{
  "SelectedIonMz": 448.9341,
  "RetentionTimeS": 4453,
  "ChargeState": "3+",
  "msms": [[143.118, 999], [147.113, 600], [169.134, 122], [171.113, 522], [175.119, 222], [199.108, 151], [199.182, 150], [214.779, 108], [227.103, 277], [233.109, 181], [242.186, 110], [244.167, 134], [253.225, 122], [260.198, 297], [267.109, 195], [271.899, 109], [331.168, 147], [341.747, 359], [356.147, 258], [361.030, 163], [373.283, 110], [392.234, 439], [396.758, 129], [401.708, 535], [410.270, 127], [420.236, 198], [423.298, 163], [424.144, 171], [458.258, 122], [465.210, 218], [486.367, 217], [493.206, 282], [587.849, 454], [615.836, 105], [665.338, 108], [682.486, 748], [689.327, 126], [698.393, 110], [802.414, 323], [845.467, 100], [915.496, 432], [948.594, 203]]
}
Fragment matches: y1 +K = 147.113, y2 +L = 260.198, y3 +L = 373.283, y10++ = 587.849, y10+++ = 392.234, b2 +GI = 171.113, b8 = 915.496, y2-H2O = 242.186, a2 = 143.118
Leading candidate: GIQFLIENGLLK
Assignment confidence: 65%
Other contenders: -

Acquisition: The sample was sourced from Mus musculus. The digestion used trypsin. The measurements used Orbitrap Exploris 480 as the mass spectrometer and HCD for fragmentation.